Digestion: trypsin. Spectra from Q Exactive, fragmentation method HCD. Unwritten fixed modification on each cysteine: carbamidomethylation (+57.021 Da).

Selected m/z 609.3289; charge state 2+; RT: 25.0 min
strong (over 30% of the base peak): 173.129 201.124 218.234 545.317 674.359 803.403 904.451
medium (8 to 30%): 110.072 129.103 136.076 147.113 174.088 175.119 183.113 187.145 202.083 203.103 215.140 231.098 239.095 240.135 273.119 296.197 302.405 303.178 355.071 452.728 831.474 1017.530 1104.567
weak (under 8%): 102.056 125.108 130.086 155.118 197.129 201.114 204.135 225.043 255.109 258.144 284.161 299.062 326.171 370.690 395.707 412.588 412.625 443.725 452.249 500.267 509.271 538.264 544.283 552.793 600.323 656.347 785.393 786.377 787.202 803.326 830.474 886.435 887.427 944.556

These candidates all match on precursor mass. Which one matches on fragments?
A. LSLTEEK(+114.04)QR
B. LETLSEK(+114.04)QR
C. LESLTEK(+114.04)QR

A
Matched b and y ions by option: 11 for A, 6 for B and 6 for C.

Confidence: 99%
Annotation:
  904.451 y(6)+
  173.129 a(2)+
  803.403 y(5)+
  201.124 b(2)+
  674.359 y(4)+
  545.317 y(3)+
  175.119 y(1)+
  1017.530 y(7)+
  1104.567 y(8)+
  296.197 b(3)-H2O+
  303.178 y(2)+
  215.140 internal LT
  187.145 internal LT-CO
  452.728 y(6)++
  231.098 internal TE
  183.113 b(2)-H2O+
  203.103 internal TE-CO
  785.393 y(5)-H2O+
  443.725 y(6)-H2O++
  197.129 internal LT-H2O
  600.323 precursor-H2O++
  500.267 y(7)-H2O++
  887.427 y(6)-NH3+
  886.435 y(6)-H2O+
  656.347 y(4)-H2O+
  102.056 immonium E
  509.271 y(7)++
  786.377 y(5)-NH3+